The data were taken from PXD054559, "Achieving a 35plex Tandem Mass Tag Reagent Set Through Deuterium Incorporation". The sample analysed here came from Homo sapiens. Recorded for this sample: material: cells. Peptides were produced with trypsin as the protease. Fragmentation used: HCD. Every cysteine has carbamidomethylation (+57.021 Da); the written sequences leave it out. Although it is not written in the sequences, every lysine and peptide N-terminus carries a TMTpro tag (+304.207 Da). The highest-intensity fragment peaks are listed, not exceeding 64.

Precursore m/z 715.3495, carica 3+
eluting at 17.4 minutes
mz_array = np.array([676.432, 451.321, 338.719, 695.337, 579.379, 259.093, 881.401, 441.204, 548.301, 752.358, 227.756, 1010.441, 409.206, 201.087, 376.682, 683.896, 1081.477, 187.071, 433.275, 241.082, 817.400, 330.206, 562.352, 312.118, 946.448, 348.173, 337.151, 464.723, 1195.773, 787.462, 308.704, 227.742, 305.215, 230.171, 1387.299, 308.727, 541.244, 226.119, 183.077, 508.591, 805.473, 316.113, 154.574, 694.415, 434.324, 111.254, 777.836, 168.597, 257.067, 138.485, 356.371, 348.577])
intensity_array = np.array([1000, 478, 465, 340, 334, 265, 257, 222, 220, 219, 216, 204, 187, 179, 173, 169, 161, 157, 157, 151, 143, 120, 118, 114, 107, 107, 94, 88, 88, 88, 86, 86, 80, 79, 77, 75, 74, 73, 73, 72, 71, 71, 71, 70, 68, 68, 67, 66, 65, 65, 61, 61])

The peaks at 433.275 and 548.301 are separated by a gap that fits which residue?
Taking the difference yields 115.026, in agreement with aspartate (D), residue mass 115.027.

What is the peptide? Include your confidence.
QDM[+15.9949]GEEAEEEPQK
Est. probability: 0.99

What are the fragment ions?
676.432 y3; 451.321 y1; 338.719 y3++; 695.337 b3; 579.379 y2; 259.093 int(EE); 881.401 b5; 548.301 b2; 752.358 b4; 1010.441 b6; 201.087 int(EA); 1081.477 b7; 187.071 int(GE); 433.275 b1; 241.082 int(EE-H2O); 817.400 b5-CH4SO; 330.206 y3-NH3++; 562.352 y2-NH3; 946.448 b6-CH4SO; 787.462 y4-H2O; 305.215 cleaved tag; 226.119 int(PQ); 183.077 int(EA-H2O); 805.473 y4; 316.113 int(GEE)

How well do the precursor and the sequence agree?
The theoretical value, m/z 715.3485, yields a relative error of +1.4 ppm.